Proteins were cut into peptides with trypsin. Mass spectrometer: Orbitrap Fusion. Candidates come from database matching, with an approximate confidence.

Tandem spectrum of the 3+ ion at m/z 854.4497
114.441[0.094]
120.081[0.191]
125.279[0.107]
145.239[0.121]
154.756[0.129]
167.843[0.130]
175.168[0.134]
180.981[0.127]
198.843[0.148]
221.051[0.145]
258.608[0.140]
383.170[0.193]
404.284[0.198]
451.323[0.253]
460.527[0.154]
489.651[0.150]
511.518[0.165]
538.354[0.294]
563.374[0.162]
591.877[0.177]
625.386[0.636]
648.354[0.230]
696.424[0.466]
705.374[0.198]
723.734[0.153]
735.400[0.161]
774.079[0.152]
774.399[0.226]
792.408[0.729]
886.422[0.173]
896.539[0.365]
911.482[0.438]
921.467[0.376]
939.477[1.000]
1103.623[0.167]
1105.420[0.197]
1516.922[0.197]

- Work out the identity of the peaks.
  120.081 (F immonium), 383.170 (int PGGGN), 404.284 (b1), 451.323 (y1), 538.354 (y2), 625.386 (y3), 648.354 (b3), 696.424 (y4), 705.374 (b4), 774.399 (b5-H2O), 792.408 (b5), 896.539 (y6), 911.482 (a6), 921.467 (b6-H2O), 939.477 (b6)

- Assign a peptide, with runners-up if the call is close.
  (tmtpro)-VEDGSFPGGGNTGSVSLASSK(tmtpro)
Chance of being right: 99%

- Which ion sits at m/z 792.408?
  m/z 792.408 = b5; the first 5 residues (VEDGS), charge 1+.

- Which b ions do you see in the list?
  b1, b3, b4, b5 and b6.

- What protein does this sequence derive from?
  Protein enabled homolog (Enah, Q03173), residues 639 to 659.